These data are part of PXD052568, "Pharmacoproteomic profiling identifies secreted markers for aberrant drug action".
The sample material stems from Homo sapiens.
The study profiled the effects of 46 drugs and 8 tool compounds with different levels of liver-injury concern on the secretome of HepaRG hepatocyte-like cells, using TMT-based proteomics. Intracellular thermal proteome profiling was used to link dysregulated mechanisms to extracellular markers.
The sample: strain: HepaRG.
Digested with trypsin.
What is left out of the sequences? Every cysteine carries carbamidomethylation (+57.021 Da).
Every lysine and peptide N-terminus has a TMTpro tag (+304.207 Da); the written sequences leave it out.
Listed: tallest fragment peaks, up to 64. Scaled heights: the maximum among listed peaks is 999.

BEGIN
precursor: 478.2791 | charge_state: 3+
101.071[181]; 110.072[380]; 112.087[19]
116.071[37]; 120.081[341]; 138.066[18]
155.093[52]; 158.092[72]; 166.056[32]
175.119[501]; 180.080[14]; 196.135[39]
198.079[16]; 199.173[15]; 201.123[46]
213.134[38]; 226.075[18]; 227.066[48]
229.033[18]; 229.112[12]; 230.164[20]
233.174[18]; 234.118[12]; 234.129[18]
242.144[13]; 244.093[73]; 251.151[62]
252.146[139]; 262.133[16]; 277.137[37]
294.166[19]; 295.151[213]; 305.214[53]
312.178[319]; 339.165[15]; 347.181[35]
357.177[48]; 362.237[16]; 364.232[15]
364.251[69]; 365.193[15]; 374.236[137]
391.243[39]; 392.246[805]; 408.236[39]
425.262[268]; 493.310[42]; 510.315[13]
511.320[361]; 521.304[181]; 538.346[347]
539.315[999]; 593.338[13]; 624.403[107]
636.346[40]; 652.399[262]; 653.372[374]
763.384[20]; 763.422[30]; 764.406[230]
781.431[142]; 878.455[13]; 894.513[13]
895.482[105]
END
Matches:
1) SFLQDLIHR, 0.99
PTMs: only the fixed ones; Theoretical neutral mass: 1431.8159 Da; Share of listed intensity explained: 84%; Bond coverage: 8 of 8; Source protein: Metal cation symporter ZIP14 (SLC39A14, Q15043); Taxon: Homo sapiens; Neutral mass: 1431.815 Da; Cleavage: one end was not made by the enzyme
Identified fragments: y(1) = 175.119 | y(2) = 312.178 | y(3) = 425.262 | y(3)(2+) = 213.134 | y(4) = 538.346 | y(5) = 653.372 | y(6) = 781.431 | y(7) = 894.513 | b(1) = 392.246 | b(2) = 539.315 | b(3) = 652.399 | b(5) = 895.482 | y(1)-NH3 = 158.092 | y(2)-H2O = 294.166 | y(2)-NH3 = 295.151 | y(3)-NH3 = 408.236 | y(5)-NH3 = 636.346 | y(6)-NH3 = 764.406 | b(5)-NH3 = 878.455 | a(1) = 364.251 | a(2) = 511.320 | a(3) = 624.403 | int QD = 244.093 | int IH = 251.151 | int LQD = 357.177 | int LIH = 364.232 | imm Q = 101.071 | imm H = 110.072 | imm R-NH3 = 112.087 | imm F = 120.081 | cleaved tag = 305.214